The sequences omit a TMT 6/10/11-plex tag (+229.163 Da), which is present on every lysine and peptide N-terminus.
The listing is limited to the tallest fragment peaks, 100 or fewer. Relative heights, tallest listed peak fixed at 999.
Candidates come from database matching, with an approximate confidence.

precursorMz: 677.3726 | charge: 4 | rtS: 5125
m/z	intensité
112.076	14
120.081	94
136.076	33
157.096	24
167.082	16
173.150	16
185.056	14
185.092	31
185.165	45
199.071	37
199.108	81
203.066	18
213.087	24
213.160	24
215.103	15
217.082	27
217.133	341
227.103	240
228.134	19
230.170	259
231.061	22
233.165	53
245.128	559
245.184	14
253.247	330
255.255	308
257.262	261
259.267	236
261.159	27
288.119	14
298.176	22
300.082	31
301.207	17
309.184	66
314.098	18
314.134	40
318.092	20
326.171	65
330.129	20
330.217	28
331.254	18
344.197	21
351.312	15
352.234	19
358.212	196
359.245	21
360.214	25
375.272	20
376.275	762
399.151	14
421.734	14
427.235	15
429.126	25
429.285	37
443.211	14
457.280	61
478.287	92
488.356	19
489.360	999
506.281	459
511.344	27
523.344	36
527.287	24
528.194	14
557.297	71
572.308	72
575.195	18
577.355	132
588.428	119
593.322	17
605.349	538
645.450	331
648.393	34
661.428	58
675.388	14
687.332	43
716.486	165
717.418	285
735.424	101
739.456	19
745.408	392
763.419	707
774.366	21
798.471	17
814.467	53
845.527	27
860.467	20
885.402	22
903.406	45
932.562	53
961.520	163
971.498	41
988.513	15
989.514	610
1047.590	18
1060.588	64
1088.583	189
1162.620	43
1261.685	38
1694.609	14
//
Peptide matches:
1. EFVASPEVPFIVDDSEAGVLK (very high, 99%)
Mods: only the fixed ones
Monoisotopic mass: 2705.4569 Da
Precursor error: +1.6 ppm
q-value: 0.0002
Assignments: F immonium (120.081); int. GV (157.096); int. SP-18 (167.082); int. DS-18 (185.056); int. SP (185.092); int. IV-28 (185.165); int. SE-18 (199.071); int. PE-28 (199.108); int. DS (203.066); int. IV (213.160); int. VD (215.103); int. SE (217.082); int. PF-28 (217.133); int. PE (227.103); int. AGV (228.134); whole tag (230.170); int. DD (231.061); int. FI-28 (233.165); int. PF (245.128); y2^2+ (245.184); int. FI (261.159); int. SEA (288.119); int. DDS-18 (300.082); int. SPE (314.134); int. DDS (318.092); int. PEV (326.171); int. VDD (330.129); int. VPF (344.197); int. PFI (358.212); y1-17 (359.245); y1 (376.275); int. IVDD (443.211); int. VPFI (457.280); a2 (478.287); y2 (489.360); b2 (506.281); int. PFIVD (572.308); a3 (577.355); y3 (588.428); b3 (605.349); y4 (645.450); int. PFIVDD (687.332); y5 (716.486); a5 (735.424); b5-18 (745.408); b5 (763.419); y6 (845.527); b6 (860.467); y7 (932.562); a7 (961.520); b7-18 (971.498); b7 (989.514); y8 (1047.590); a8 (1060.588); b8 (1088.583); y9 (1162.620); y10 (1261.685)

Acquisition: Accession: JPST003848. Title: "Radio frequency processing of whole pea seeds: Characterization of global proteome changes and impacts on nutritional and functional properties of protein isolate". The sample analysed here came from Lathyrus oleraceus subsp. oleraceus. Sample details: material: seed protein isolate. Digest: trypsin. Instrument used: Q Exactive.